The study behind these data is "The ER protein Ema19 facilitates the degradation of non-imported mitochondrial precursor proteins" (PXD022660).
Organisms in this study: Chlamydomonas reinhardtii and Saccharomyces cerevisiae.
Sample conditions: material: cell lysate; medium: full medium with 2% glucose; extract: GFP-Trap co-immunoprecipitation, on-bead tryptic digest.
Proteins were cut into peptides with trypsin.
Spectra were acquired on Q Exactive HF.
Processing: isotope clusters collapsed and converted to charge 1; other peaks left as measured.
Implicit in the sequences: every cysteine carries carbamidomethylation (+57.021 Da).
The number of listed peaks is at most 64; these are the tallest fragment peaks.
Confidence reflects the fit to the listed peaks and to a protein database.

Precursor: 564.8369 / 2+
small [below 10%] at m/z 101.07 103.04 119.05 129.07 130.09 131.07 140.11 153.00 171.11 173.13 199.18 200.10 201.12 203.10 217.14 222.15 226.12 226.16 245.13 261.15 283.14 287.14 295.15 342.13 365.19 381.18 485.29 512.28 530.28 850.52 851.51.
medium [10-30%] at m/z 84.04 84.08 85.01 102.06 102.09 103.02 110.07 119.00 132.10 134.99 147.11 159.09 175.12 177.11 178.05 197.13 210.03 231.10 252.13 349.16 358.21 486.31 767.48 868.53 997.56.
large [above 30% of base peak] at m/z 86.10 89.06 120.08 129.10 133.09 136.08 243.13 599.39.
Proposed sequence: KPFLLPATEL (prob. 99%)
Error: +0.2 ppm
Matched intensity: 40%
Source protein: FACT complex subunit POB3 (POB3, Q04636)
Location: 43-52
Protein's organism: Saccharomyces cerevisiae
Precursor neutral mass: 1127.659 Da
Specificity: one end was not made by the enzyme
Residues whose order the peaks leave open: K1-P2, F3-L4, P6-A7
Peak annotations: 132.10 is y1, 261.15 is y2, 530.28 is y5, 226.16 is b2, 486.31 is b4, 599.39 is b5, 767.48 is b7, 868.53 is b8, 243.13 is y2-H2O, 512.28 is y5-H2O, 850.52 is b8-H2O, 851.51 is b8-NH3, 358.21 is int PFL, 84.04 is imm. E-H2O, 84.08 is imm. K-NH3, 86.10 is imm. L/I, 102.06 is imm. E, 120.08 is imm. F